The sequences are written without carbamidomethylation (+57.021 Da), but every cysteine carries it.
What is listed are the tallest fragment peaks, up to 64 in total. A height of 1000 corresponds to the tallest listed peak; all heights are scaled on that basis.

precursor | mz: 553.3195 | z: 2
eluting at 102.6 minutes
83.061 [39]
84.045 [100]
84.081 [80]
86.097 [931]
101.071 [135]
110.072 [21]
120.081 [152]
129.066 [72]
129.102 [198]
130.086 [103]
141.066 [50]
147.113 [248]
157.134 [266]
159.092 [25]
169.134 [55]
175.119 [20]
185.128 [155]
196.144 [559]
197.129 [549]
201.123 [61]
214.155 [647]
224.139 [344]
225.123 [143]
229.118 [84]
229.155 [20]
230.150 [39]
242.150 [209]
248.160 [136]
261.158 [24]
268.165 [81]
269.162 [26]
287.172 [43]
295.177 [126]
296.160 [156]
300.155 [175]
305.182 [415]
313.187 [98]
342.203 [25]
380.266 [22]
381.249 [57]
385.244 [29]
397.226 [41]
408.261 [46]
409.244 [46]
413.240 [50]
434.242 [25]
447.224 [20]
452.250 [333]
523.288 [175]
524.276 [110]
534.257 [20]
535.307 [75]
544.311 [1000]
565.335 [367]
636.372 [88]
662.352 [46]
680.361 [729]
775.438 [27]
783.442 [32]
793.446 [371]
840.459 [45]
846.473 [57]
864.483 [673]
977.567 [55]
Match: QLALDLFGTK
Conf.: 0.90
Molecular formula: C51H84N12O15
Mass error: +5.9 ppm
Observed mass: 1104.624 Da
Annotation: 84.045 immonium Q-NH3, 84.081 immonium K-NH3, 86.097 immonium L/I, 101.071 a1, 120.081 immonium F, 129.102 y1-H2O, 130.086 y1-NH3, 147.113 y1, 157.134 internal LA-CO, 185.128 internal LA, 201.123 internal LD-CO, 214.155 a2, 224.139 b2-H2O, 225.123 b2-NH3, 229.118 internal LD, 230.150 y2-H2O, 242.150 b2, 248.160 y2, 261.158 internal LF, 287.172 y3-H2O, 295.177 b3-H2O, 296.160 b3-NH3, 300.155 internal ALD, 305.182 y3, 313.187 b3, 342.203 internal LDL, 397.226 y7²⁺, 408.261 b4-H2O, 409.244 b4-NH3, 413.240 internal LALD, 434.242 y4-H2O, 452.250 y4, 523.288 b5-H2O, 524.276 b5-NH3, 544.311 p-H2O²⁺, 565.335 y5, 636.372 b6-H2O, 662.352 y6-H2O, 680.361 y6, 775.438 y7-H2O, 783.442 b7-H2O, 793.446 y7, 840.459 b8-H2O, 846.473 y8-H2O, 864.483 y8, 977.567 y9

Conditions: Enzyme: trypsin.